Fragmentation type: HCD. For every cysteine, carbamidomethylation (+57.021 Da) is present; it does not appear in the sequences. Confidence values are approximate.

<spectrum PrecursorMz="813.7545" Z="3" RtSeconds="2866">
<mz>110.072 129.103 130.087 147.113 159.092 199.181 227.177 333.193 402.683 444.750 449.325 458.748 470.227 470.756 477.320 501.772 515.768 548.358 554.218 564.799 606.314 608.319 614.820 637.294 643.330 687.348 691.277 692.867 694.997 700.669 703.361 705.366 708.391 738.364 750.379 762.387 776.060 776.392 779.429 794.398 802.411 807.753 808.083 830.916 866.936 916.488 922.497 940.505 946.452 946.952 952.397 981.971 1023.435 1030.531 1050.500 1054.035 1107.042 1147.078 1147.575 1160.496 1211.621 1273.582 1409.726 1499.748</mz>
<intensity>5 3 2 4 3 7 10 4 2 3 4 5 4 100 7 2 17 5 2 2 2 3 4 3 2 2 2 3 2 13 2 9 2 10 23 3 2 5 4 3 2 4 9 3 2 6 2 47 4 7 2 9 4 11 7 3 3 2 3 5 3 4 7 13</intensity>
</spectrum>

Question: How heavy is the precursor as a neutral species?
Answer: 2438.242 Da. Working: subtract the proton mass 1.00728 from the m/z, then multiply by 3.

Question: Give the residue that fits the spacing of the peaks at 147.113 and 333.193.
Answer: The gap amounts to 186.080; the matching residue is tryptophan (W) at residue mass 186.079.

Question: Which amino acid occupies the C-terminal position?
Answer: Lysine (K).

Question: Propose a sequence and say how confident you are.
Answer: LLLHACAHNPTGVDPRPEQWK
Confidence: confident

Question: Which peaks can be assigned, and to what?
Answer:
470.756	y7^2
940.505	y7
750.379	b14^2
515.768	b9^2
1499.748	b14
700.669	y18^3
1030.531	b9
738.364	y19^3
227.177	b2
981.971	y17^2
705.366	y12^2
808.083	p-17^3
1050.500	y18^2
1409.726	y12
946.952	y16^2 13C
199.181	a2
477.320	b4
916.488	b8
548.358	b5
776.392	y20^3 13C
458.748	b8^2
110.072	imm H
946.452	y16^2
470.227	int. PTGVD
147.113	y1
807.753	p-18^3
779.429	b7
449.325	a4
614.820	b11^2
333.193	y2
608.319	int. PRPEQ
794.398	int. PRPEQW
1107.042	y19^2
1147.575	b20^2 13C
1211.621	y10
1054.035	b19^2
762.387	y13^2
692.867	b13^2
129.103	y1-18
830.916	y14^2
159.092	imm W
776.060	y20^3
130.087	y1-17
687.348	y5
708.391	b6
643.330	b12^2
1147.078	b20^2
922.497	y7-18
606.314	y10^2